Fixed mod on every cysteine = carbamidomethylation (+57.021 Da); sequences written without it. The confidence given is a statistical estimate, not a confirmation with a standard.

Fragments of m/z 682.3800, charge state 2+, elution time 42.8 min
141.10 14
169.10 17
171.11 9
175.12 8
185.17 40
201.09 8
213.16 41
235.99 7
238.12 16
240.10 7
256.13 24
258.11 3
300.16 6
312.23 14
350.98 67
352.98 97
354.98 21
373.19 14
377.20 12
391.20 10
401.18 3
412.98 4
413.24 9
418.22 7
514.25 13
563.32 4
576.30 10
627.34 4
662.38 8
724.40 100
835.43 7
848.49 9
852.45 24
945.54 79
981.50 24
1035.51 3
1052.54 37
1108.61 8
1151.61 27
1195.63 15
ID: LVVAEQPLHAMR - 99%
Elemental formula: C60H102N18O16S; Calculated mass: 1362.7442 Da; Error: +0.9 ppm; Share of listed intensity explained: 49%; Cleavages seen: 9 of 11; Observed mass: 1362.745 Da; Residues whose order the peaks leave open: L1-V2, A10-M11
Identified fragments: y(6) (724.40); b(2) (213.16); a(2) (185.17); y(9) (1052.54); y(10) (1151.61); y(8) (981.50); y(7) (852.45); b(3) (312.23); y(4) (514.25); y(3) (377.20); y(10)^2+ (576.30); int VA (171.11); y(1) (175.12); int AE (201.09); y(7)-NH3^2+ (418.22); y(7)-NH3 (835.43); int EQ-H2O (240.10); int VAE (300.16); y(5) (627.34); y(9)-NH3 (1035.51); int EQ (258.11)

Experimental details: The biological material was derived from Homo sapiens. Ions fragmented via HCD.